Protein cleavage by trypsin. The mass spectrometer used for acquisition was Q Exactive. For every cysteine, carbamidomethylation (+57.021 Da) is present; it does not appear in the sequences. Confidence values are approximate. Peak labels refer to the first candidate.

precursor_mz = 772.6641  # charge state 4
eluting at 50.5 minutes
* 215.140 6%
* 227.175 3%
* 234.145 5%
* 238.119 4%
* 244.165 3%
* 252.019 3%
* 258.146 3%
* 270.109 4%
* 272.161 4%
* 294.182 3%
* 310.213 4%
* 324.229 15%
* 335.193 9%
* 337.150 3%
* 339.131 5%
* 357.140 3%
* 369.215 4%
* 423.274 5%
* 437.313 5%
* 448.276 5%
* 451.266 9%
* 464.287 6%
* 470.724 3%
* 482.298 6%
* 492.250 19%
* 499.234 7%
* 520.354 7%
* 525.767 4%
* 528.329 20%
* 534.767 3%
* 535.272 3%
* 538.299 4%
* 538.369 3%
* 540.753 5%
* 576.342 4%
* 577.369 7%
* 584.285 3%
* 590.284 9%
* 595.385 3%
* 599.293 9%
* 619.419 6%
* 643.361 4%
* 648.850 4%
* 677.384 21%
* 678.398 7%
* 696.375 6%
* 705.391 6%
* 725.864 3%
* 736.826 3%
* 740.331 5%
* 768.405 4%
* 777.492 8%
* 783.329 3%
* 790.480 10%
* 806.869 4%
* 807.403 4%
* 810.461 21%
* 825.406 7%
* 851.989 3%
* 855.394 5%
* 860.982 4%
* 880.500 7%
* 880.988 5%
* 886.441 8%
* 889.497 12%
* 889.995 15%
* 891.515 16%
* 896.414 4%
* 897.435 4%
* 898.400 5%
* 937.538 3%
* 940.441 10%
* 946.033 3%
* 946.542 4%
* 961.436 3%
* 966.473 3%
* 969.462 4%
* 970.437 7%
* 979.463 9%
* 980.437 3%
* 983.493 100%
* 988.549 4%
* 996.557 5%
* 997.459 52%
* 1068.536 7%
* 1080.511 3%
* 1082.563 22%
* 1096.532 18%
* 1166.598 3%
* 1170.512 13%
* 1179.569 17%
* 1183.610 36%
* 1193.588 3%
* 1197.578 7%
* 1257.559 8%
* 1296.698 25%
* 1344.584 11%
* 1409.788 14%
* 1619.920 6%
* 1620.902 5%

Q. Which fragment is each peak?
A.
y2 +PK	244.17
y4 +QR	528.33
y5 +D	643.36
y7 +NE	886.44
y8 +P	983.49
y8^2	492.25
y9 +V	1082.56
y10 +T	1183.61
y11 +L	1296.70
y11^2	648.85
y12 +L	1409.79
y12^2	705.39
y14 +PI	1619.92
y14^2	810.46
y15^2 +T	860.98
y16^2 +G	889.50
y17^2 +L	946.03
y18^2 +T	996.56
b4	451.27
b5 +S	538.30
b7 +GT	696.38
b8 +E	825.41
b9 +D	940.44
b9^2	470.72
b10 +G	997.46
b10^2	499.23
b11 +V	1096.53
b12 +T	1197.58
b12^2	599.29
y8-17	966.47
y15-18^2	851.99
y16-18^2	880.50
y16-17^2	880.99
b8-18	807.40
b12-18	1179.57
b12-18^2	590.28
b15-18^2	725.86
a4	423.27
a10	969.46
a11	1068.54
p-17^4	768.41
internal TI	215.14
internal IL	227.18
internal GVT	258.15
internal TLG	272.16
internal PIL	324.23
internal LGTP	369.22
internal PILL	437.31
internal PNEDQR	740.33
y16^2 M+1	890.00
y17^2 M+1	946.54

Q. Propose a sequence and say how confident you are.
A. VTIHSGTEDGVTLGTPILLTVPNEDQRPK
Confidence: confident